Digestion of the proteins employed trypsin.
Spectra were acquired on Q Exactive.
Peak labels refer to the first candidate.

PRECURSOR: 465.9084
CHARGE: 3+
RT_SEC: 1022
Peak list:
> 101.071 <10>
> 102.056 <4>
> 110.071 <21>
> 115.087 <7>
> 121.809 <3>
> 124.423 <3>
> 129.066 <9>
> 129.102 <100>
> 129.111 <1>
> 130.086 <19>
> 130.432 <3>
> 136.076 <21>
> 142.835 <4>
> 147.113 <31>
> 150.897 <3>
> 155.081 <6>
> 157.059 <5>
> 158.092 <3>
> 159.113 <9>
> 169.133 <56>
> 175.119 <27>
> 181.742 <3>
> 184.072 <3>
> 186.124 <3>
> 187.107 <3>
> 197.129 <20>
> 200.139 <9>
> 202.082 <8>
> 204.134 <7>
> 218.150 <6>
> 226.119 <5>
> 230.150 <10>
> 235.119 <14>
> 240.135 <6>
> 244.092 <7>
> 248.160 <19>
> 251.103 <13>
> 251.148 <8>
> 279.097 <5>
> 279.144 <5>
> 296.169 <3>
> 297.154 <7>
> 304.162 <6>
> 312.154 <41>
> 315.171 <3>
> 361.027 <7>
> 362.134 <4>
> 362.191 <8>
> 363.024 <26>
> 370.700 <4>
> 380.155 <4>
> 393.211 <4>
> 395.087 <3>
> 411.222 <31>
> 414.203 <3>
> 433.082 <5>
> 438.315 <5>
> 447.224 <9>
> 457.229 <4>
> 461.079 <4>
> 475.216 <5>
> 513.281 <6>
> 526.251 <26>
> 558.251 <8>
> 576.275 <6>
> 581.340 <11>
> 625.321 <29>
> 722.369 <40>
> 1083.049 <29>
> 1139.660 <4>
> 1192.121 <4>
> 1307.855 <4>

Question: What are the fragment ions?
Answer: 147.113 is y1; 248.160 is y2; 411.222 is y3; 526.251 is y4; 625.321 is y5; 722.369 is y6; 200.139 is b2; 129.102 is y1-H2O; 130.086 is y1-NH3; 230.150 is y2-H2O; 393.211 is y3-H2O; 296.169 is b3-H2O; 297.154 is b3-NH3; 558.251 is b6-NH3; 312.154 is int PVD; 475.216 is int PVDY; 136.076 is Y immonium

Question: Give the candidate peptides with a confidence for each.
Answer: AKNSSSVPVDYTK, 99%

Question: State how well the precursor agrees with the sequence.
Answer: The calculated value is m/z 465.9087, and the resulting error is -0.6 ppm.

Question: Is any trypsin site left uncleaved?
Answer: Yes; the enzyme missed 1, after K2.

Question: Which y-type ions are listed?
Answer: y1, y2, y3, y4, y5 and y6.